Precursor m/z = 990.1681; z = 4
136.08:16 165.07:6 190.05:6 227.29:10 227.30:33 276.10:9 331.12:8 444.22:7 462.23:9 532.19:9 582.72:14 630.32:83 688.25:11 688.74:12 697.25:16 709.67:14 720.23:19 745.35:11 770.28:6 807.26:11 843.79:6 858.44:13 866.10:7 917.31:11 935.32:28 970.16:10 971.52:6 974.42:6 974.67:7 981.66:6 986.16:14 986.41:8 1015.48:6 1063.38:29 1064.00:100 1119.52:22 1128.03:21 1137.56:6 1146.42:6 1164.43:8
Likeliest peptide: [+42.0106]-M[+15.9949]DHYDSQQTNDYM[+15.9949]QPEEDWDRDLLLDPAWEK, 0.99
Modified residues: acetylation on the N-terminus, oxidation on M1 and oxidation on M13
Molecular formula: C170H241N43O63S2
Theoretical neutral mass: 3956.6418 Da
Protein: Alpha-actinin-1 (ACTN1, P12814)
Organism: Homo sapiens
Stretches of unproven order: D2-D5, N10-D11, Y12-M13, E16-L23, P27-A28, W29-K31
Peak assignments:
462.23,y3
630.32,y5
745.35,y6
858.44,y7
971.52,y8
1015.48,y16 2+
1064.00,y17 2+
709.67,y17 3+
1128.03,y18 2+
190.05,b1
720.23,b5
807.26,b6
935.32,b7
1063.38,b8
532.19,b8 2+
1164.43,b9
582.72,b9 2+
697.25,b11 2+
444.22,y3-H2O
1119.52,y18-NH3 2+
917.31,b7-H2O
1146.42,b9-H2O
688.25,b11-H2O 2+
688.74,b11-NH3 2+
770.28,b12-NH3 2+
843.79,b13-NH3 2+
276.10,internal-M[+15.9949]Q
331.12,internal-DSQ
136.08,immonium Y

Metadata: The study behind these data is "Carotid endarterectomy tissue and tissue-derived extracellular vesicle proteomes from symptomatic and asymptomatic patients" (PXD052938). The biological source of the sample is Homo sapiens. Protein cleavage by trypsin. How were the spectra acquired? On Orbitrap Exploris 480, using HCD.